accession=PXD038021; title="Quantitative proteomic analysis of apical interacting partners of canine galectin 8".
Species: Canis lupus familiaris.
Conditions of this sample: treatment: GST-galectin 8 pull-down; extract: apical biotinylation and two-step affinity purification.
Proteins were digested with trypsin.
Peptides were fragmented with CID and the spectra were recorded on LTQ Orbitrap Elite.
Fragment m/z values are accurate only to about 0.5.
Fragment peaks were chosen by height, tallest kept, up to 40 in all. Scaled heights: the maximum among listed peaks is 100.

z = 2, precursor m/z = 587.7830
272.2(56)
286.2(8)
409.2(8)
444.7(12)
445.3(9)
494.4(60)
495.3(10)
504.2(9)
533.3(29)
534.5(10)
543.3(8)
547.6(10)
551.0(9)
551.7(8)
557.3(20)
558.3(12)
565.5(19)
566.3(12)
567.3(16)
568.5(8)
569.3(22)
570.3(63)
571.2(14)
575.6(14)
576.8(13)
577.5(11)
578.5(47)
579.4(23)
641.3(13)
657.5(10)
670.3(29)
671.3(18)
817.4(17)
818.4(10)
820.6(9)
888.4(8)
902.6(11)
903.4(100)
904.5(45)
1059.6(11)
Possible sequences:
1) ADVAFHFNPR with an M+1 precursor (60%)
2) ADVAFHFN[Deamidated]PR (30%)
A deamidated peptide is hard to tell from a heavier isotope of the unmodified one.
Precursor neutral mass: 1173.551 Da (M+1 peak)
Ions assigned for the leading candidate:
- 272.2: y2
- 533.3: y4
- 670.3: y5
- 817.4: y6
- 409.2: y6 2+
- 888.4: y7
- 494.4: y8 2+
- 551.7: y9 2+
- 286.2: b3
- 504.2: b5
- 641.3: b6
- 902.6: b8
- 578.5: precursor-H2O 2+
- 534.5: y4 isotope
- 818.4: y6 isotope